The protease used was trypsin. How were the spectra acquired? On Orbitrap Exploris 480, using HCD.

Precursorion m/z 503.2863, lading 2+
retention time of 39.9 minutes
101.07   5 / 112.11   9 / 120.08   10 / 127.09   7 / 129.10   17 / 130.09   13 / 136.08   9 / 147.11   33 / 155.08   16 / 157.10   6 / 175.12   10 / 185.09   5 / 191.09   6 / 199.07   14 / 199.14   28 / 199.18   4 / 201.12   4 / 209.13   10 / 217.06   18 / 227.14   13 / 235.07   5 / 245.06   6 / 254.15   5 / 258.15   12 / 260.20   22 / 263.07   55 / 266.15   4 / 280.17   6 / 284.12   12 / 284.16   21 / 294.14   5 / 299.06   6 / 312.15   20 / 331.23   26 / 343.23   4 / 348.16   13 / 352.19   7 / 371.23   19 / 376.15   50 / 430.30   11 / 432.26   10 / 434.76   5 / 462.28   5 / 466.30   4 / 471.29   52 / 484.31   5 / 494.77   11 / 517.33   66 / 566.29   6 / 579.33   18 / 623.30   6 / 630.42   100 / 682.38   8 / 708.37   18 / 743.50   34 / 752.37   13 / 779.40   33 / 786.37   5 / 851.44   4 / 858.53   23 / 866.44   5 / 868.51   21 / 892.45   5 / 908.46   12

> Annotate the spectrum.
y1+ +K 147.11
y2+ +L 260.20
y3+ +A 331.23
y4+ +V 430.30
y5+ +S 517.33
y6+ +I 630.42
y7+ +I 743.50
y8+ +D 858.53
b2+ +M[Oxidation]D 263.07
b3+ +I 376.15
y1-H2O+ 129.10
y1-NH3+ 130.09
b2-CH4SO+ 199.07
b2-H2O+ 245.06
b3-CH4SO+ 312.15
b7-CH4SO+ 682.38
a2+ 235.07
a3+ 348.16
prec-CH4SO++ 471.29
prec-NH3++ 494.77
IS internal 201.12
SVA internal 258.15
ISVA internal 371.23

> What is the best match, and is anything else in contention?
M[Oxidation]DIISVALK (confidence 0.99)

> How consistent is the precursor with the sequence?
m/z calculated: 503.2861. Resulting error: +0.4 ppm.

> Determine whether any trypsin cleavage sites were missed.
Missed cleavages: none.